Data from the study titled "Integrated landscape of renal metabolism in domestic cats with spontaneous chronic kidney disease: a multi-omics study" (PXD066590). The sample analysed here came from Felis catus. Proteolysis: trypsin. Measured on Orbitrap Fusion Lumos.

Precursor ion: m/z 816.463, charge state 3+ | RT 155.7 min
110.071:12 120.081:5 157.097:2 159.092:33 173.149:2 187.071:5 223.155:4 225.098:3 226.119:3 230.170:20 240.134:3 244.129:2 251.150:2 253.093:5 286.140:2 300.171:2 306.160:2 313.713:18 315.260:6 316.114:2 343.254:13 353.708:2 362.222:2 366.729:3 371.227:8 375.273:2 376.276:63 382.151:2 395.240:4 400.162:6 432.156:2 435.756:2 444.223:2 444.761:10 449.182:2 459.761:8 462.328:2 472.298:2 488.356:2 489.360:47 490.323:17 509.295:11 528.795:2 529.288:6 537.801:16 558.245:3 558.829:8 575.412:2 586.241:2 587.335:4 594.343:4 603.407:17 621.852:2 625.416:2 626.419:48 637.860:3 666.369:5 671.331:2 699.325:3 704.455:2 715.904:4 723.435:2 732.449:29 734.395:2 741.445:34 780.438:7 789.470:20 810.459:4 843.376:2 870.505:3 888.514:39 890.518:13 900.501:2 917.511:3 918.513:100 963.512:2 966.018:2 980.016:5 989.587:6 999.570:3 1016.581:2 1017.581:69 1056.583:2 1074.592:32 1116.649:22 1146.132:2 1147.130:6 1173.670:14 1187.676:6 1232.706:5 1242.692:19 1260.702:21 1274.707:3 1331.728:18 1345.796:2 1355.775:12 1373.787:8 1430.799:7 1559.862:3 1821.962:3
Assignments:
y1 +K(tmt)	376.276
y2 +I	489.360
y3 +H	626.419
y3++	313.713
y4 +D	741.445
y4++	371.227
y5 +F	888.514
y5++	444.761
y6 +W	1074.592
y6++	537.801
y7 +L	1187.676
y7++	594.343
y8 +S	1274.707
y8++	637.860
y9 +G	1331.728
y9++	666.369
y10 +V	1430.799
y10++	715.904
b1 +(tmt)-L	343.254
b2 +F	490.323
b3 +L	603.407
b4 +E	732.449
b5 +G	789.470
b6 +E	918.513
b7 +V	1017.581
b8 +V	1116.649
b9 +G	1173.670
b10 +S	1260.702
b11 +L	1373.787
b12 +W	1559.862
b14 +FD	1821.962
b15++ +H	980.016
y4-H2O	723.435
y4-H2O++	362.222
y5-H2O	870.505
y5-H2O++	435.756
y6-H2O	1056.583
y6-H2O++	528.795
y6-NH3++	529.288
b6-H2O	900.501
b7-H2O	999.570
b10-H2O	1242.692
b11-H2O	1355.775
a1	315.260
a2	462.328
a3	575.412
a4	704.455
a6	890.518
a7	989.587
a10	1232.706
a11	1345.796
precursor-H2O+++	810.459
internal VG	157.097
internal EG	187.071
internal HI-CO	223.155
internal DH-CO	225.098
internal VGS-H2O	226.119
internal VGS	244.129
internal HI	251.150
internal DH	253.093
internal GEV	286.140
internal LW	300.171
internal EGE	316.114
internal FDH	400.162
internal GSLW	444.223
internal WFD	449.182
internal WFDH	586.241
Imm-H	110.071
Imm-F	120.081
Imm-W	159.092
whole tag	230.170
Call: (tmt)-LFLEGEVVGSLWFDHIK(tmt) - confident, 99%
Explained intensity: 91%
Cleavages seen: 16 of 16
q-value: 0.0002
Source protein: Sulfotransferase (LOC101091113, A0ABI7XJ22)
Residues: 170-186
Neutral mass: 2446.367 Da
Stretches of unproven order: none